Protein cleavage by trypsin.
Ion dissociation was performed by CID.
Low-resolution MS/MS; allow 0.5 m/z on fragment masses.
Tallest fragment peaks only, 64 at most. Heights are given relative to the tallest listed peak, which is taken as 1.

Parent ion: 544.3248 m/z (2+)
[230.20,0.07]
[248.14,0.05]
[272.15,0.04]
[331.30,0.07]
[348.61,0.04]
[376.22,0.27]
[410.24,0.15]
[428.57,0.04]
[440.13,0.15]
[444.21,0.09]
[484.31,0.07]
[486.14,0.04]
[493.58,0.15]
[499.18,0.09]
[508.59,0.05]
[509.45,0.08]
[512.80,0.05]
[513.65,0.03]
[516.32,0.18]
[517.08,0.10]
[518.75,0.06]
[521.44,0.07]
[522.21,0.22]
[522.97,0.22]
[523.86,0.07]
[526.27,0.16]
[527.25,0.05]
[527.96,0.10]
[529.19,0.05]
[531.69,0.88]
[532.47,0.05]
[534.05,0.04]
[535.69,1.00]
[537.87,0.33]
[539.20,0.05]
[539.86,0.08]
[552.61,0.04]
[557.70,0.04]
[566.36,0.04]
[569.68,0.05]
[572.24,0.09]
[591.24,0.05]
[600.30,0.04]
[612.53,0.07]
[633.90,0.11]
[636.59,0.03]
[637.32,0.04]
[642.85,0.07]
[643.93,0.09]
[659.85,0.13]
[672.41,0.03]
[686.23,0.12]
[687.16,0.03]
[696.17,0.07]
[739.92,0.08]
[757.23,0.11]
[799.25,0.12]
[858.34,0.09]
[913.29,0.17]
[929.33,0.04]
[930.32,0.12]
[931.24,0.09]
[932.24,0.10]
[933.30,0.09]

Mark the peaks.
[(516.32, "y4"), (757.23, "y6"), (444.21, "b2"), (572.24, "b3"), (686.23, "b4"), (799.25, "b5"), (913.29, "b6"), (499.18, "y4-NH3"), (687.16, "b4 isotope")]

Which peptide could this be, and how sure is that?
[+229.1629]-TIQNINR
ID confidence: firm

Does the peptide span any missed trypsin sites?
Zero missed sites.

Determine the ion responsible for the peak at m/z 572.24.
The peak at m/z 572.24 is assigned to b3, which represents the first 3 residues (TIQ), charge 1+.

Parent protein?
Endoribonuclease YbeY (Ybey, Q8CAV0), residues 46 to 52.